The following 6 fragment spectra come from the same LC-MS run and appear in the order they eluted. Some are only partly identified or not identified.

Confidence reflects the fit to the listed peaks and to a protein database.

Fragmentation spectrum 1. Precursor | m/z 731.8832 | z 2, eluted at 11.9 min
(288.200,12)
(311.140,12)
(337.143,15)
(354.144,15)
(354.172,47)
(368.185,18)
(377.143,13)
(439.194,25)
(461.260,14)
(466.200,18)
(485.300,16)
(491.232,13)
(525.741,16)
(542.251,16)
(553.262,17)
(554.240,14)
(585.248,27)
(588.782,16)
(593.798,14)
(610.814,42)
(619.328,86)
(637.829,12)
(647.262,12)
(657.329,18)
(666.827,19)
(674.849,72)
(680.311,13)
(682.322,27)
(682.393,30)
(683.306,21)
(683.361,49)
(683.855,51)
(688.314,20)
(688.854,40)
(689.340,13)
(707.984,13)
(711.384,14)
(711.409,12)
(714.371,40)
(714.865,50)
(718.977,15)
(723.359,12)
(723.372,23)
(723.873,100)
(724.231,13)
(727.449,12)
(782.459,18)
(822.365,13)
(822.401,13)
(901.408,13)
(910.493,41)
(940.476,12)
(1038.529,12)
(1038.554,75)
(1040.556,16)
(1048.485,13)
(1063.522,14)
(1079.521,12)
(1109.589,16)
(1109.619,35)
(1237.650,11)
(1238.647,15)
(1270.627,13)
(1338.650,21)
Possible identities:
* PQQAQEVHEKLR (0.99)
Annotation:
(288.200,12) [y2]
(311.140,12) [unassigned]
(337.143,15) [b3-NH3]
(354.144,15) [unassigned]
(354.172,47) [b3]
(368.185,18) [unassigned]
(377.143,13) [unassigned]
(439.194,25) [unassigned]
(461.260,14) [unassigned]
(466.200,18) [unassigned]
(485.300,16) [unassigned]
(491.232,13) [unassigned]
(525.741,16) [unassigned]
(542.251,16) [unassigned]
(553.262,17) [b5]
(554.240,14) [unassigned]
(585.248,27) [unassigned]
(588.782,16) [unassigned]
(593.798,14) [unassigned]
(610.814,42) [y10-NH3++]
(619.328,86) [y10++]
(637.829,12) [unassigned]
(647.262,12) [unassigned]
(657.329,18) [unassigned]
(666.827,19) [unassigned]
(674.849,72) [y11-NH3++]
(680.311,13) [unassigned]
(682.322,27) [unassigned]
(682.393,30) [y5]
(683.306,21) [unassigned]
(683.361,49) [y11++]
(683.855,51) [unassigned]
(688.314,20) [unassigned]
(688.854,40) [unassigned]
(689.340,13) [unassigned]
(707.984,13) [unassigned]
(711.384,14) [unassigned]
(711.409,12) [unassigned]
(714.371,40) [unassigned]
(714.865,50) [unassigned]
(718.977,15) [unassigned]
(723.359,12) [unassigned]
(723.372,23) [parent-NH3++]
(723.873,100) [unassigned]
(724.231,13) [unassigned]
(727.449,12) [unassigned]
(782.459,18) [unassigned]
(822.365,13) [unassigned]
(822.401,13) [unassigned]
(901.408,13) [b8-NH3]
(910.493,41) [y7]
(940.476,12) [unassigned]
(1038.529,12) [unassigned]
(1038.554,75) [y8]
(1040.556,16) [unassigned]
(1048.485,13) [unassigned]
(1063.522,14) [unassigned]
(1079.521,12) [unassigned]
(1109.589,16) [y9]
(1109.619,35) [unassigned]
(1237.650,11) [y10]
(1238.647,15) [y10 isotope]
(1270.627,13) [b11-H2O]
(1338.650,21) [unassigned]

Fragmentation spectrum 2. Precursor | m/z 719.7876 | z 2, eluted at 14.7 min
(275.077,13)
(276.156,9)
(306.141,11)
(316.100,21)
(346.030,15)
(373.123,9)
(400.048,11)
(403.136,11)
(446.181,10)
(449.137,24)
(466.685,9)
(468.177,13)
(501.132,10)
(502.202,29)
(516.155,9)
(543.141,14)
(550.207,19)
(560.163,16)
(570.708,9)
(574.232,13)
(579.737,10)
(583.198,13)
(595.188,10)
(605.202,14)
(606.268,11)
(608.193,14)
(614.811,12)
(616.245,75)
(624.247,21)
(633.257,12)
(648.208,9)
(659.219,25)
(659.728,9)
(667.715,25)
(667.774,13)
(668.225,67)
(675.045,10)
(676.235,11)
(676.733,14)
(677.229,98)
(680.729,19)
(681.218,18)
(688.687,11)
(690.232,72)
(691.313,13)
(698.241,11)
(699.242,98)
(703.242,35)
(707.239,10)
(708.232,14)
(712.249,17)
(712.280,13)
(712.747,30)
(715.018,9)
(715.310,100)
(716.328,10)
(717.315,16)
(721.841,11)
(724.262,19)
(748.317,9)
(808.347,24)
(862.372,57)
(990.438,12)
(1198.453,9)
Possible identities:
* SSNC(+57.02)QFVNSVC(+57.02)H (0.90)
Annotation:
(275.077,13) [unassigned]
(276.156,9) [unassigned]
(306.141,11) [unassigned]
(316.100,21) [y2]
(346.030,15) [unassigned]
(373.123,9) [unassigned]
(400.048,11) [unassigned]
(403.136,11) [internal-NC(+57.02)Q]
(446.181,10) [unassigned]
(449.137,24) [b4]
(466.685,9) [unassigned]
(468.177,13) [unassigned]
(501.132,10) [unassigned]
(502.202,29) [y4]
(516.155,9) [unassigned]
(543.141,14) [unassigned]
(550.207,19) [unassigned]
(560.163,16) [b5-NH3]
(570.708,9) [unassigned]
(574.232,13) [unassigned]
(579.737,10) [unassigned]
(583.198,13) [unassigned]
(595.188,10) [unassigned]
(605.202,14) [unassigned]
(606.268,11) [unassigned]
(608.193,14) [unassigned]
(614.811,12) [unassigned]
(616.245,75) [y5]
(624.247,21) [y10-NH3++]
(633.257,12) [unassigned]
(648.208,9) [unassigned]
(659.219,25) [unassigned]
(659.728,9) [unassigned]
(667.715,25) [unassigned]
(667.774,13) [unassigned]
(668.225,67) [unassigned]
(675.045,10) [unassigned]
(676.235,11) [unassigned]
(676.733,14) [unassigned]
(677.229,98) [unassigned]
(680.729,19) [unassigned]
(681.218,18) [unassigned]
(688.687,11) [unassigned]
(690.232,72) [unassigned]
(691.313,13) [unassigned]
(698.241,11) [unassigned]
(699.242,98) [unassigned]
(703.242,35) [unassigned]
(707.239,10) [b6-NH3]
(708.232,14) [unassigned]
(712.249,17) [unassigned]
(712.280,13) [unassigned]
(712.747,30) [unassigned]
(715.018,9) [unassigned]
(715.310,100) [y6]
(716.328,10) [unassigned]
(717.315,16) [unassigned]
(721.841,11) [unassigned]
(724.262,19) [b6]
(748.317,9) [unassigned]
(808.347,24) [unassigned]
(862.372,57) [y7]
(990.438,12) [y8]
(1198.453,9) [unassigned]

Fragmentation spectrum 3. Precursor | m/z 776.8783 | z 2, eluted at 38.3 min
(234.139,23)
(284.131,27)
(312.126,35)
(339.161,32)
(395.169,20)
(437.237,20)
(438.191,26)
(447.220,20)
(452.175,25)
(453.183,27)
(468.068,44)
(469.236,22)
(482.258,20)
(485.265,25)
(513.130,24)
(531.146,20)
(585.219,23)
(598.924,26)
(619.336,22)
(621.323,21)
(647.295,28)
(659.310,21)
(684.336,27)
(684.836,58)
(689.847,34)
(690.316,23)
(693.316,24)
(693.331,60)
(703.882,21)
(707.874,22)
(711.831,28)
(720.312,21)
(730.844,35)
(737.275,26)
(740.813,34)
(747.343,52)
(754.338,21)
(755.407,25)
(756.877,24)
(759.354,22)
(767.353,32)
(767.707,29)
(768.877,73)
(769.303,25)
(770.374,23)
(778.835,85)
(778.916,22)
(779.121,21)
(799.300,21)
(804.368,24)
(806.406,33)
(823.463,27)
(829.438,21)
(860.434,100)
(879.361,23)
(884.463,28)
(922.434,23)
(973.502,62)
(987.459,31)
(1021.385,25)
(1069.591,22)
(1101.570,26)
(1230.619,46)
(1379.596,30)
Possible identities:
* GQHEQLLNNLC(+57.02)AR (0.90)
Annotation:
(234.139,23) [unassigned]
(284.131,27) [unassigned]
(312.126,35) [unassigned]
(339.161,32) [unassigned]
(395.169,20) [unassigned]
(437.237,20) [unassigned]
(438.191,26) [unassigned]
(447.220,20) [unassigned]
(452.175,25) [b4]
(453.183,27) [unassigned]
(468.068,44) [unassigned]
(469.236,22) [unassigned]
(482.258,20) [unassigned]
(485.265,25) [unassigned]
(513.130,24) [unassigned]
(531.146,20) [unassigned]
(585.219,23) [unassigned]
(598.924,26) [unassigned]
(619.336,22) [unassigned]
(621.323,21) [unassigned]
(647.295,28) [unassigned]
(659.310,21) [unassigned]
(684.336,27) [y11++]
(684.836,58) [unassigned]
(689.847,34) [unassigned]
(690.316,23) [unassigned]
(693.316,24) [unassigned]
(693.331,60) [b6]
(703.882,21) [unassigned]
(707.874,22) [unassigned]
(711.831,28) [unassigned]
(720.312,21) [unassigned]
(730.844,35) [unassigned]
(737.275,26) [unassigned]
(740.813,34) [unassigned]
(747.343,52) [y6]
(754.338,21) [unassigned]
(755.407,25) [unassigned]
(756.877,24) [unassigned]
(759.354,22) [unassigned]
(767.353,32) [unassigned]
(767.707,29) [unassigned]
(768.877,73) [unassigned]
(769.303,25) [unassigned]
(770.374,23) [unassigned]
(778.835,85) [unassigned]
(778.916,22) [unassigned]
(779.121,21) [unassigned]
(799.300,21) [unassigned]
(804.368,24) [unassigned]
(806.406,33) [b7]
(823.463,27) [unassigned]
(829.438,21) [unassigned]
(860.434,100) [y7]
(879.361,23) [unassigned]
(884.463,28) [unassigned]
(922.434,23) [unassigned]
(973.502,62) [y8]
(987.459,31) [unassigned]
(1021.385,25) [unassigned]
(1069.591,22) [unassigned]
(1101.570,26) [y9]
(1230.619,46) [y10]
(1379.596,30) [unassigned]

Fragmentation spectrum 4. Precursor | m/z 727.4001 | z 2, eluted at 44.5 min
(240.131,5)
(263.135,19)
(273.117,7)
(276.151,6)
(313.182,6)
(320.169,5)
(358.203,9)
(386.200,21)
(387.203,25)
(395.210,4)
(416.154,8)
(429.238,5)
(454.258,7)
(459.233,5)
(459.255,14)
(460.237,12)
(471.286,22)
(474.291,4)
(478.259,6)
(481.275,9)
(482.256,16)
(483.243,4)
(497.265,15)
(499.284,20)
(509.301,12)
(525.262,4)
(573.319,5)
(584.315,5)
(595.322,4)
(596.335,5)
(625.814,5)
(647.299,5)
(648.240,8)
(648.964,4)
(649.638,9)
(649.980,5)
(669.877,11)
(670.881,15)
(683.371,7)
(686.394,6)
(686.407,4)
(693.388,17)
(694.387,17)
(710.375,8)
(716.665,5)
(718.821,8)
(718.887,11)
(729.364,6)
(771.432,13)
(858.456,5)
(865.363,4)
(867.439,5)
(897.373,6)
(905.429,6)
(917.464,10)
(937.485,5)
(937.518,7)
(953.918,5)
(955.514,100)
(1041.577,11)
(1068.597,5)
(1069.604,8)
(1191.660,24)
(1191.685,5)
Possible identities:
* LSGQLPSPSKPVPF (0.90)
Annotation:
(240.131,5) [b3-H2O]
(263.135,19) [y2]
(273.117,7) [internal-SGQ]
(276.151,6) [unassigned]
(313.182,6) [internal-PSK]
(320.169,5) [unassigned]
(358.203,9) [a4]
(386.200,21) [b4]
(387.203,25) [unassigned]
(395.210,4) [unassigned]
(416.154,8) [unassigned]
(429.238,5) [unassigned]
(454.258,7) [unassigned]
(459.233,5) [unassigned]
(459.255,14) [y4]
(460.237,12) [unassigned]
(471.286,22) [a5]
(474.291,4) [unassigned]
(478.259,6) [y9++]
(481.275,9) [b5-H2O]
(482.256,16) [b5-NH3]
(483.243,4) [unassigned]
(497.265,15) [internal-PSPSK]
(499.284,20) [b5]
(509.301,12) [internal-PSKPV]
(525.262,4) [unassigned]
(573.319,5) [unassigned]
(584.315,5) [unassigned]
(595.322,4) [unassigned]
(596.335,5) [b6]
(625.814,5) [unassigned]
(647.299,5) [unassigned]
(648.240,8) [unassigned]
(648.964,4) [unassigned]
(649.638,9) [unassigned]
(649.980,5) [unassigned]
(669.877,11) [unassigned]
(670.881,15) [unassigned]
(683.371,7) [b7]
(686.394,6) [unassigned]
(686.407,4) [unassigned]
(693.388,17) [unassigned]
(694.387,17) [unassigned]
(710.375,8) [unassigned]
(716.665,5) [unassigned]
(718.821,8) [unassigned]
(718.887,11) [parent-NH3++]
(729.364,6) [unassigned]
(771.432,13) [y7]
(858.456,5) [y8]
(865.363,4) [unassigned]
(867.439,5) [b9]
(897.373,6) [unassigned]
(905.429,6) [unassigned]
(917.464,10) [unassigned]
(937.485,5) [unassigned]
(937.518,7) [y9-H2O]
(953.918,5) [unassigned]
(955.514,100) [y9]
(1041.577,11) [unassigned]
(1068.597,5) [y10]
(1069.604,8) [unassigned]
(1191.660,24) [b12]
(1191.685,5) [unassigned]

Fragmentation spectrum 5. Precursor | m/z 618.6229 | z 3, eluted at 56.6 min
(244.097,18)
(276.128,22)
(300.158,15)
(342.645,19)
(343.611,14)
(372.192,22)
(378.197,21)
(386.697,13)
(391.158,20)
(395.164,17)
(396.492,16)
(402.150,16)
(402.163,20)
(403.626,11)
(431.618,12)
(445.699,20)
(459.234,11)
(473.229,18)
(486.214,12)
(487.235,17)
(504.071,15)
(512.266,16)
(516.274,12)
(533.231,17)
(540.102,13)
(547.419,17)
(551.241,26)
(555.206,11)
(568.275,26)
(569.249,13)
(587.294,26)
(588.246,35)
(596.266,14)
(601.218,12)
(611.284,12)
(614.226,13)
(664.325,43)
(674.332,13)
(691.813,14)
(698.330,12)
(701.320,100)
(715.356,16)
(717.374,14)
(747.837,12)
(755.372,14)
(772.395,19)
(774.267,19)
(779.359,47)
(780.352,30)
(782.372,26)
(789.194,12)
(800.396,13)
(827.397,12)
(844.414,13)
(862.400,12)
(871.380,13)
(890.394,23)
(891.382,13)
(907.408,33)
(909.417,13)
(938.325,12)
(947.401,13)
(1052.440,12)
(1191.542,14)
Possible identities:
* LWGTQDVFQDIQEM(+15.99)K (0.90)
Annotation:
(244.097,18) [unassigned]
(276.128,22) [y4++]
(300.158,15) [unassigned]
(342.645,19) [unassigned]
(343.611,14) [unassigned]
(372.192,22) [unassigned]
(378.197,21) [unassigned]
(386.697,13) [unassigned]
(391.158,20) [internal-FQD]
(395.164,17) [unassigned]
(396.492,16) [unassigned]
(402.150,16) [unassigned]
(402.163,20) [unassigned]
(403.626,11) [unassigned]
(431.618,12) [unassigned]
(445.699,20) [y7-NH3++]
(459.234,11) [unassigned]
(473.229,18) [unassigned]
(486.214,12) [internal-DIQE]
(487.235,17) [unassigned]
(504.071,15) [unassigned]
(512.266,16) [unassigned]
(516.274,12) [unassigned]
(533.231,17) [y4-H2O]
(540.102,13) [unassigned]
(547.419,17) [unassigned]
(551.241,26) [y4]
(555.206,11) [unassigned]
(568.275,26) [y9-H2O++]
(569.249,13) [unassigned]
(587.294,26) [unassigned]
(588.246,35) [unassigned]
(596.266,14) [unassigned]
(601.218,12) [unassigned]
(611.284,12) [unassigned]
(614.226,13) [unassigned]
(664.325,43) [y5]
(674.332,13) [unassigned]
(691.813,14) [unassigned]
(698.330,12) [unassigned]
(701.320,100) [b6]
(715.356,16) [y6-CH4SO]
(717.374,14) [unassigned]
(747.837,12) [unassigned]
(755.372,14) [unassigned]
(772.395,19) [a7]
(774.267,19) [unassigned]
(779.359,47) [y6]
(780.352,30) [unassigned]
(782.372,26) [b7-H2O]
(789.194,12) [unassigned]
(800.396,13) [b7]
(827.397,12) [unassigned]
(844.414,13) [unassigned]
(862.400,12) [y14-NH3++]
(871.380,13) [unassigned]
(890.394,23) [y7-NH3]
(891.382,13) [unassigned]
(907.408,33) [y7]
(909.417,13) [unassigned]
(938.325,12) [unassigned]
(947.401,13) [unassigned]
(1052.440,12) [unassigned]
(1191.542,14) [unassigned]

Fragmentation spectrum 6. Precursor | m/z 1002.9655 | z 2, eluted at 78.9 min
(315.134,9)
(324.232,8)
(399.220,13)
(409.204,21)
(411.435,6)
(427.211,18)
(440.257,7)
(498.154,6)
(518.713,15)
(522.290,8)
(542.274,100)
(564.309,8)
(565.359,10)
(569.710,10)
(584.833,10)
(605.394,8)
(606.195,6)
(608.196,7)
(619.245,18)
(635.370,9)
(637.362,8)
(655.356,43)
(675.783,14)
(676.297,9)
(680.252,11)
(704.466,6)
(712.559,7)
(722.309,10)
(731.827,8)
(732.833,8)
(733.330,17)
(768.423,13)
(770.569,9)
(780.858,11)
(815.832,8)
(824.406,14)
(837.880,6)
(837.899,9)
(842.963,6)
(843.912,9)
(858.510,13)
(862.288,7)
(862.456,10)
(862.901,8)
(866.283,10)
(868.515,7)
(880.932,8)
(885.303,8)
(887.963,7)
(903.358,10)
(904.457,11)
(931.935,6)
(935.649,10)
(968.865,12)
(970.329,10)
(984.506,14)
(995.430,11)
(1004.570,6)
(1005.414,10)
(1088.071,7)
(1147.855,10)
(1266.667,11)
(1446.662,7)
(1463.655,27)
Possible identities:
* N(+0.98)AVC(+57.02)C(+57.02)YNSPAVILPISEP (0.45)
* NAVC(+57.02)C(+57.02)YN(+0.98)SPAVILPISEP (0.10)
Annotation (first sequence):
(315.134,9) [unassigned]
(324.232,8) [unassigned]
(399.220,13) [unassigned]
(409.204,21) [unassigned]
(411.435,6) [unassigned]
(427.211,18) [y4-H2O]
(440.257,7) [unassigned]
(498.154,6) [unassigned]
(518.713,15) [unassigned]
(522.290,8) [unassigned]
(542.274,100) [y5]
(564.309,8) [unassigned]
(565.359,10) [unassigned]
(569.710,10) [unassigned]
(584.833,10) [unassigned]
(605.394,8) [unassigned]
(606.195,6) [b5]
(608.196,7) [unassigned]
(619.245,18) [unassigned]
(635.370,9) [unassigned]
(637.362,8) [y6-H2O]
(655.356,43) [y6]
(675.783,14) [unassigned]
(676.297,9) [unassigned]
(680.252,11) [unassigned]
(704.466,6) [unassigned]
(712.559,7) [unassigned]
(722.309,10) [unassigned]
(731.827,8) [unassigned]
(732.833,8) [unassigned]
(733.330,17) [unassigned]
(768.423,13) [unassigned]
(770.569,9) [unassigned]
(780.858,11) [unassigned]
(815.832,8) [unassigned]
(824.406,14) [unassigned]
(837.880,6) [unassigned]
(837.899,9) [unassigned]
(842.963,6) [unassigned]
(843.912,9) [unassigned]
(858.510,13) [unassigned]
(862.288,7) [unassigned]
(862.456,10) [unassigned]
(862.901,8) [unassigned]
(866.283,10) [b7-NH3]
(868.515,7) [unassigned]
(880.932,8) [unassigned]
(885.303,8) [unassigned]
(887.963,7) [unassigned]
(903.358,10) [unassigned]
(904.457,11) [unassigned]
(931.935,6) [unassigned]
(935.649,10) [unassigned]
(968.865,12) [unassigned]
(970.329,10) [b8]
(984.506,14) [unassigned]
(995.430,11) [unassigned]
(1004.570,6) [unassigned]
(1005.414,10) [unassigned]
(1088.071,7) [unassigned]
(1147.855,10) [unassigned]
(1266.667,11) [unassigned]
(1446.662,7) [unassigned]
(1463.655,27) [b13]

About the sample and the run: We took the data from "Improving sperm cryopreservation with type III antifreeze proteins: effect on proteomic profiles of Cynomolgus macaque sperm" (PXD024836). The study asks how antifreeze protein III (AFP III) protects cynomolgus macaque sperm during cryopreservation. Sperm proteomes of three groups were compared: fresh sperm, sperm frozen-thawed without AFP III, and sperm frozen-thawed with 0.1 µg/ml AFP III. Sample details: organism: Macaca fascicularis; material: sperm. Protease for the digest: trypsin. Spectra were acquired on timsTOF Pro.